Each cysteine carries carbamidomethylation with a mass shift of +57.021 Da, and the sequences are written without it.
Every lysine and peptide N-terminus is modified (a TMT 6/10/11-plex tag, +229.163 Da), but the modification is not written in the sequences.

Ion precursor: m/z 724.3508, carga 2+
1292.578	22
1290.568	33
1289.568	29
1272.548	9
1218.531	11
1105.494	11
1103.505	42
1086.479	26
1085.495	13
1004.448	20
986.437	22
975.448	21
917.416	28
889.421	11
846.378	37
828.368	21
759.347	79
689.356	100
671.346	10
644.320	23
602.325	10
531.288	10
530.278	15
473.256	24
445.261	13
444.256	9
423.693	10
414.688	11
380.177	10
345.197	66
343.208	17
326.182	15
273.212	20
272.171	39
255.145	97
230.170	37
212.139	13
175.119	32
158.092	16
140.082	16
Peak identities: 158.092 -> y1-NH3, 175.119 -> y1, 230.170 -> cleaved tag, 255.145 -> y2-NH3, 272.171 -> y2, 326.182 -> y3-NH3, 343.208 -> y3, 345.197 -> b1, 444.256 -> y4, 445.261 -> a2, 473.256 -> b2, 530.278 -> b3, 531.288 -> y5, 602.325 -> y6, 644.320 -> b4, 671.346 -> y7-H2O, 689.356 -> y7, 759.347 -> b5, 828.368 -> b6-H2O, 846.378 -> b6, 889.421 -> a7, 917.416 -> b7, 975.448 -> y10, 986.437 -> b8-H2O, 1004.448 -> b8, 1085.495 -> y11-H2O, 1086.479 -> y11-NH3, 1103.505 -> y11, 1105.494 -> b9
Top hit: DQGNDSASTAPR, 99%
Modified residues: only the fixed ones
Chemical formula: C54[13C]4H95N18[15N]O24
Calculated mass: 1446.6902 Da
Mass error: -2.2 ppm
Cleavages seen: 11 of 11
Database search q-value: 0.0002
Source protein: Oxidation resistance protein 1 (Oxr1, Q4KMM3)
Observed mass: 1446.687 Da
Order not fixed by the main ion series: none

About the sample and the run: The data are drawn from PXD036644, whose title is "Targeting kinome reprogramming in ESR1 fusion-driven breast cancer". The study covers Homo sapiens and Mus musculus. Sample details: material: patient-derived xenograft tumor; clinical group: ER-positive breast cancer; fraction: 04. Proteins were subjected to digestion with trypsin. Recorded with HCD fragmentation (instrument: LTQ Orbitrap).